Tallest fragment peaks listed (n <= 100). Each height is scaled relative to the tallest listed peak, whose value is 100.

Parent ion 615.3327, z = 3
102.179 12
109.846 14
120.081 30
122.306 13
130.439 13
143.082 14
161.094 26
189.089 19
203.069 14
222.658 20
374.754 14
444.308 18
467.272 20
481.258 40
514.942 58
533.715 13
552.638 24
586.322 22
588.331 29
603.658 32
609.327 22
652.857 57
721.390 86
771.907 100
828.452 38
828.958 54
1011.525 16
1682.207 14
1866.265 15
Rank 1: STLTHEIENLFDRLR (prob. 99%)
Modifications: none
Formula: C80H130N24O26
Calculated monoisotopic mass: 1842.9588 Da
Error: +9.5 ppm
Explained intensity: 74%
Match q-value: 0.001
Measured neutral mass: 1842.976 Da
Cleavage: one end was not made by the enzyme
Order not fixed by the main ion series: I7-E8, N9-D12, R13-R15
Fragment ions:
444.308  y3+
222.658  y3++
467.272  y7++
588.331  y9++
652.857  y10++
721.390  y11++
771.907  y12++
514.942  y12+++
828.452  y13++
552.638  y13+++
586.322  y14+++
189.089  b2+
161.094  a2+
609.327  parent-H2O+++
120.081  immonium F
828.958  y13++ isotope

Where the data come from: The biological source of the sample is Desulfofundulus sp. TPOSR. Experimental condition: strain: TPOSR (DSM 110707); genome: GCF_011393055.1; material: cells; treatment: methanol (20 mM) as electron donor; time: mid-exponential phase. The peptides result from digestion with trypsin. The instrument in this experiment was Orbitrap Exploris 480; ions were fragmented by HCD.